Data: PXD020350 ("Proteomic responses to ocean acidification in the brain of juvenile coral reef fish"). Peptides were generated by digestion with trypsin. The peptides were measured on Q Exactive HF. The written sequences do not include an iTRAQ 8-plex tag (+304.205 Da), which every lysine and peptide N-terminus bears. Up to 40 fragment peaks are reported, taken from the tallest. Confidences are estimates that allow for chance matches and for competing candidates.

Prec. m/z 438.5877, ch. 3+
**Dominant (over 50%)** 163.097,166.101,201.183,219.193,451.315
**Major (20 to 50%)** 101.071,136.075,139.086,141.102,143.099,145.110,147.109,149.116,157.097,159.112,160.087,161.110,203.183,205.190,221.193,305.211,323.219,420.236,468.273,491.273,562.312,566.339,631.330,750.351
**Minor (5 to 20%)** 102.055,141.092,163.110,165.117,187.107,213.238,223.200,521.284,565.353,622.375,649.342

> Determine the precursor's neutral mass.
1312.741 Da, obtained as 3 × (m/z − 1.00728).

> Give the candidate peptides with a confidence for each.
DAASVDK
ID confidence: 99%

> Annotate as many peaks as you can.
451.315 = y1, 566.339 = y2, 420.236 = b1, 491.273 = b2, 562.312 = b3, 649.342 = b4, 631.330 = b4-H2O, 305.211 = tag ion

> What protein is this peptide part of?
RNA-binding protein Musashi homolog 2 (A0A3Q1EAT0), residues 71 to 77; it is shared, with other genes numbering 5.